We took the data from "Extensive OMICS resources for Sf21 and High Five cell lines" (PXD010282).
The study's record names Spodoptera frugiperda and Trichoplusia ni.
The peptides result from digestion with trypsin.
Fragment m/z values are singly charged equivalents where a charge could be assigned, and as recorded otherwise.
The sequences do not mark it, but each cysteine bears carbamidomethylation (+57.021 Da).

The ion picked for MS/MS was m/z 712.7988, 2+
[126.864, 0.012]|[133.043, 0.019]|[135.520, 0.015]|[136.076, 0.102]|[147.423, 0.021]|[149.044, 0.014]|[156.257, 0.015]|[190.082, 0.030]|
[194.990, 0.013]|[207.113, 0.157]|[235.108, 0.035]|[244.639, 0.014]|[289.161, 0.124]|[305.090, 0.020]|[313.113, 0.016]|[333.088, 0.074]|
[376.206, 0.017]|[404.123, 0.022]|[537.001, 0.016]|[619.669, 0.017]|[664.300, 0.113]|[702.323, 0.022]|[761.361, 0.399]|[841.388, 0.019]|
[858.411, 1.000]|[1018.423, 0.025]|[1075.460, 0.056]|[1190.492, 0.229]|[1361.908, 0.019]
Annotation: 289.161 y2 | 664.300 y5 | 761.361 y6 | 858.411 y7 | 1075.460 y9 | 1190.492 y10 | 235.108 b2 | 841.388 y7-NH3 | 207.113 a2 | 333.088 internal-DGC | 133.043 imm(C(cam)) | 136.076 imm(Y)
Best match: AYDGCPPPYDNR, very strong, 99%
Calculated mass: 1423.5827 Da | Precursor mass error: +0.3 ppm | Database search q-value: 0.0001